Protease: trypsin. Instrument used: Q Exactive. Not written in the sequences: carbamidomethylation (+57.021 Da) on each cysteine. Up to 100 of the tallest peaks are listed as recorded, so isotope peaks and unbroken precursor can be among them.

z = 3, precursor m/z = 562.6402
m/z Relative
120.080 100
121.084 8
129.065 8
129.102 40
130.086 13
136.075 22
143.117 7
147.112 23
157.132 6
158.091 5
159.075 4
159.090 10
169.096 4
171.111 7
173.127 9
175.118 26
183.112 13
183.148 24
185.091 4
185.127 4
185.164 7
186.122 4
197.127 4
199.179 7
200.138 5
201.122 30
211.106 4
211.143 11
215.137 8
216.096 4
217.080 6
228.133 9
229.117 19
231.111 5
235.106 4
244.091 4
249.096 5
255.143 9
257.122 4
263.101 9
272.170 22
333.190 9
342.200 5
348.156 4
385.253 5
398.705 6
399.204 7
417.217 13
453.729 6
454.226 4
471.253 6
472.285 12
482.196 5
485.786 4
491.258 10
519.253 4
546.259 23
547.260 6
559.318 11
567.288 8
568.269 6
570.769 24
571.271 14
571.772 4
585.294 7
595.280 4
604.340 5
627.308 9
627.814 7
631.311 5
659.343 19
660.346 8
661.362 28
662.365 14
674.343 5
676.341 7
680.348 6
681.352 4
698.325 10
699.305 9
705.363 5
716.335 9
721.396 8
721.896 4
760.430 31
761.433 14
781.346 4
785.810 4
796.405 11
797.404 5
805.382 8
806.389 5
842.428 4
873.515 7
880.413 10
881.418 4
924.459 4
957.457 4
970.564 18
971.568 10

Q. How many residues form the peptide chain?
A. Its length is 16 residues.

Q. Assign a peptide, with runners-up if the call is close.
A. LNTGAQMPIVGLGTWK
Chance of being right: 0.99
Lower-ranked matches: none in contention

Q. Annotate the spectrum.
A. y1-H2O = 129.102, y1-NH3 = 130.086, y1 = 147.112, imm W = 159.090, a2 = 200.138, b2-NH3 = 211.106, b2 = 228.133, int. GAQ = 257.122, y2 = 333.190, y9²⁺ = 485.786, y4 = 491.258, b6-H2O = 567.288, b6-NH3 = 568.269, b6 = 585.294, y5 = 604.340, y6 = 661.362, y6 iso1 = 662.365, b7-H2O = 698.325, b7-NH3 = 699.305, b7 = 716.335, y7 = 760.430, y7 iso1 = 761.433, y8 = 873.515, y9 = 970.564, y9 iso1 = 971.568

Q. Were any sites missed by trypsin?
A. None present.

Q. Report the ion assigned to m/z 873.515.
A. m/z 873.515 is assigned as y8, that is, the last 8 residues (IVGLGTWK), charge 1+.

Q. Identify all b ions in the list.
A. b2, b6 and b7.

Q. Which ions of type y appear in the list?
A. y1, y2, y4, y5, y6, y7, y8 and y9.